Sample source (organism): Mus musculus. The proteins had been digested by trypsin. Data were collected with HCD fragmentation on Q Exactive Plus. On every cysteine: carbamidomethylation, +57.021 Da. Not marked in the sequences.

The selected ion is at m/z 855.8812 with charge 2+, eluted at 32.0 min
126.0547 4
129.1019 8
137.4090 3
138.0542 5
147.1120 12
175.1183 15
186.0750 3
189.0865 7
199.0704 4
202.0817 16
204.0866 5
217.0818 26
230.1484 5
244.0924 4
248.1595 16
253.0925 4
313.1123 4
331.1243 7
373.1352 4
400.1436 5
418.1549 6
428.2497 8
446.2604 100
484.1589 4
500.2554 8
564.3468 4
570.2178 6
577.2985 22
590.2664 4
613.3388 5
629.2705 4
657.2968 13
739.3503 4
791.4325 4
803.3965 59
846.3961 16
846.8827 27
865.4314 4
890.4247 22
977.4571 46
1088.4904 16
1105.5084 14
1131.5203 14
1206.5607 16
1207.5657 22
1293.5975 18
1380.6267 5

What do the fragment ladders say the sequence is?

The neutral mass is 1709.748 Da for the 2+ precursor at m/z 855.8812.

From the C-terminus, the y series, with water plus one proton (19.018) as its origin:
y1 147.1120: +128.0942 = K
y2 248.1595: +101.0475 = T
y4 446.2604: +198.1009 = perhaps P + T (order unknown)
y5 577.2985: +131.0381 = M
y7 803.3965: +226.0980 = perhaps E + P (order unknown)
y8 890.4247: +87.0282 = S
y9 977.4571: +87.0324 = S
y10 1105.5084: +128.0513 = Q
y11 1206.5607: +101.0523 = T
y12 1293.5975: +87.0368 = S
y13 1380.6267: +87.0292 = S
Step from the final y ion to the whole peptide (MH+): 330.13 = a gap, left open

b-ion series, N-terminus onward, starting at 1.007 (a proton):
b2 217.0818: +216.0745 = perhaps D + T, or E + S (order unknown)
b3 331.1243: +114.0425 = N
b4 418.1549: +87.0306 = S

Combined: <216.0745>NSSTQSS<226.0980>M<198.1009>TK. These steps give only the mass of each gap.

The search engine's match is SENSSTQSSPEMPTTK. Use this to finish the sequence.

- SE: calculated 216.075, observed 216.0745
- PE: calculated 226.095, observed 226.0980
- PT: calculated 198.100, observed 198.1009
Peptide mass: 1709.741 Da (calculated).

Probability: 99%
Ions assigned: 446.2604 -> y4 | 803.3965 -> y7 | 977.4571 -> y9 | 217.0818 -> b2 | 577.2985 -> y5 | 1207.5657 -> y11 isotope | 890.4247 -> y8 | 1293.5975 -> y12 | 1088.4904 -> y10-NH3 | 248.1595 -> y2 | 202.0817 -> NS internal | 1206.5607 -> y11 | 1105.5084 -> y10 | 147.1120 -> y1 | 428.2497 -> y4-H2O | 129.1019 -> y1-H2O | 331.1243 -> b3 | 189.0865 -> a2 | 418.1549 -> b4 | 230.1484 -> y2-H2O | 400.1436 -> b4-H2O | 1380.6267 -> y13 | 199.0704 -> b2-H2O | 313.1123 -> b3-H2O | 244.0924 -> EN internal